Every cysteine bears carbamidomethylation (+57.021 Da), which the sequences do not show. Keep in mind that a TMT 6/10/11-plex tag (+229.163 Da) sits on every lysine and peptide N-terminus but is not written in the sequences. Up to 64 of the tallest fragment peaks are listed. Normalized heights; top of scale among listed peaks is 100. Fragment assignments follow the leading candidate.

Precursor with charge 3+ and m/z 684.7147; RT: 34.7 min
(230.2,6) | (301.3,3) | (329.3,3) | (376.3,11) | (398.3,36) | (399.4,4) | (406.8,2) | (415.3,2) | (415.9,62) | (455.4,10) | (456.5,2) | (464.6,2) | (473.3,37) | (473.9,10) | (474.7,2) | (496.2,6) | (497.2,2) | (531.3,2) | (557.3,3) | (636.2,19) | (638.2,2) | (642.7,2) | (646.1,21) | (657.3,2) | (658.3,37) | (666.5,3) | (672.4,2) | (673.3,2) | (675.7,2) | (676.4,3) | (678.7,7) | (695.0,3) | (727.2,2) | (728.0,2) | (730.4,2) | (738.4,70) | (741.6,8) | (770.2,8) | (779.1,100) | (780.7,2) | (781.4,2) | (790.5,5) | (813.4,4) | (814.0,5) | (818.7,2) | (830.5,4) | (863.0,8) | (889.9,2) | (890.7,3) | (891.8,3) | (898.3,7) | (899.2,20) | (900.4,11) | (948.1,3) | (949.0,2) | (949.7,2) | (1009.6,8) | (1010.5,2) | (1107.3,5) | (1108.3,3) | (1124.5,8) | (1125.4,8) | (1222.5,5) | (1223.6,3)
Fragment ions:
a1: 301.3
b1: 329.3
y1: 376.3
b2-H3PO4: 398.3
b2-H3PO4 iso1: 399.4
y3 2+: 415.9
y2-H2O: 455.4
y2-H2O iso1: 456.5
y2: 473.3
b2: 496.2
b2 iso1: 497.2
a4: 636.2
b4-H2O: 646.1
y8 2+: 666.5
y9 2+: 695.0
y10 2+: 730.4
b11-H3PO4 2+: 741.6
y11 2+: 779.1
b9-H3PO4: 1009.6
b9-H3PO4 iso1: 1010.5
b9: 1107.3
b9 iso1: 1108.3
b10-H3PO4: 1124.5
b10: 1222.5
b10 iso1: 1223.6
Match: VS[Phospho]PAGGTLDDKPK (prob. 99%)
Molecular formula: C79[13C]12H154N18[15N]3O29P; Monoisotopic mass: 2051.1273 Da; Mass error: -2.4 ppm; From protein: HMG box transcription factor BBX (BBX, Q8WY36); Position in protein: 843-855; Organism: Homo sapiens

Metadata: Source species: Homo sapiens. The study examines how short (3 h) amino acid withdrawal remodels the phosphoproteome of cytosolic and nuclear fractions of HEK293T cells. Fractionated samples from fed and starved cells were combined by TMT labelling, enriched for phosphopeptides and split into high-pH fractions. Sample details: strain: HEK293T; material: cells; extract: phosphopeptide enrichment (Fe-NTA); fraction: 6. The sample was digested using trypsin. Recorded with CID fragmentation (instrument: Orbitrap Fusion Lumos). Fragment m/z values are accurate only to about 0.5.